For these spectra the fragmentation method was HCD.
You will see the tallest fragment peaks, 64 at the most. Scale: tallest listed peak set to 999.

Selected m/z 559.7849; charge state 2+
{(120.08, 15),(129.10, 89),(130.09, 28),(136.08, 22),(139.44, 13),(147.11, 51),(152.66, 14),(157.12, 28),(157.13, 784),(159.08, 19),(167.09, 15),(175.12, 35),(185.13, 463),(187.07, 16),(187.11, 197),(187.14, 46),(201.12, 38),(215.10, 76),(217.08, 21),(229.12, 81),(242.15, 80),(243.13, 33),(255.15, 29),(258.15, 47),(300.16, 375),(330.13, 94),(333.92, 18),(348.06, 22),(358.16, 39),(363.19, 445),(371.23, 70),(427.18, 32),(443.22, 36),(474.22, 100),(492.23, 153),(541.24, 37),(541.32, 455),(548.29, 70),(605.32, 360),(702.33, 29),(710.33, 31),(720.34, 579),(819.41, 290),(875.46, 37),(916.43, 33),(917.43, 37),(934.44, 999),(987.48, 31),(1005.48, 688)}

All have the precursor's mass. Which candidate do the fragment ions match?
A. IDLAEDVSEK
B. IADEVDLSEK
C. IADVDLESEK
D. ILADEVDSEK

Final answer: C, IADVDLESEK. Ion types: b and y; matched: 4 for A, 7 for B, 10 for C and 3 for D.

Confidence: secure
Assignments: {"129.10": "y1-H2O", "130.09": "y1-NH3", "147.11": "y1", "157.13": "a2", "159.08": "internal AD-CO", "185.13": "b2", "187.07": "internal AD", "187.11": "internal DV-CO", "201.12": "internal DL-CO", "215.10": "internal DV", "217.08": "internal ES", "229.12": "internal DL", "243.13": "internal LE", "258.15": "y2-H2O", "300.16": "b3", "330.13": "internal DVD", "358.16": "internal DLE", "363.19": "y3", "443.22": "internal DVDL", "474.22": "y4-H2O", "492.23": "y4", "605.32": "y5", "702.33": "y6-H2O", "720.34": "y6", "819.41": "y7", "916.43": "y8-H2O", "917.43": "y8-H2O iso1", "934.44": "y8", "1005.48": "y9"}